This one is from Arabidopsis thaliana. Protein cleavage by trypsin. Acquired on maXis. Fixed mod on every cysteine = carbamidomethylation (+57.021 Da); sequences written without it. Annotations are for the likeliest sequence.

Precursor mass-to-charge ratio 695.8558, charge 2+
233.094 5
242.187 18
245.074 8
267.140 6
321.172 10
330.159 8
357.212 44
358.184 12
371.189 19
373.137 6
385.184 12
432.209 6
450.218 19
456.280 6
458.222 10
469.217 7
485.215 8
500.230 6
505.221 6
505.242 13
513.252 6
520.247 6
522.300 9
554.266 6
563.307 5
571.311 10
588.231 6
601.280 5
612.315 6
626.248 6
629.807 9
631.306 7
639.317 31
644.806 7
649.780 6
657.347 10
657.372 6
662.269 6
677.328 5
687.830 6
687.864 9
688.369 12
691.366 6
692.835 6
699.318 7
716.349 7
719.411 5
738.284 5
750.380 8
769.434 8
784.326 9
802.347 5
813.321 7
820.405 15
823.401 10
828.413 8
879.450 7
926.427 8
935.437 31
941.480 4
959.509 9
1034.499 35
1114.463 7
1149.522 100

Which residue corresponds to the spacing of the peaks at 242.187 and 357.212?
The spacing comes out at 115.025. That corresponds to aspartate (D), residue mass 115.027.

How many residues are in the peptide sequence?
The peptide is 12 residues long.

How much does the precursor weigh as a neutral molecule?
1389.697 Da, where the mass equals 2 times (m/z − 1.00728).

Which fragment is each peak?
321.17: y3 +SSK; 450.22: y4 +E; 563.31: y5 +L; 691.37: y6 +Q; 820.41: y7 +E; 935.44: y8 +D; 1034.50: y9 +V; 1149.52: y10 +D; 639.32: y11++ +K; 242.19: b2 +LK; 357.21: b3 +D; 456.28: b4 +V; 571.31: b5 +D; 828.41: b7 +EQ; 941.48: b8 +L; 432.21: y4-H2O; 373.14: internal DEQ; 458.22: internal KDVD

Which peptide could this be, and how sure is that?
LKDVDEQLESSK (confident, 99%)

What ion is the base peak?
That's y10 at m/z 1149.522, in other words the last 10 residues (DVDEQLESSK), charge 1+.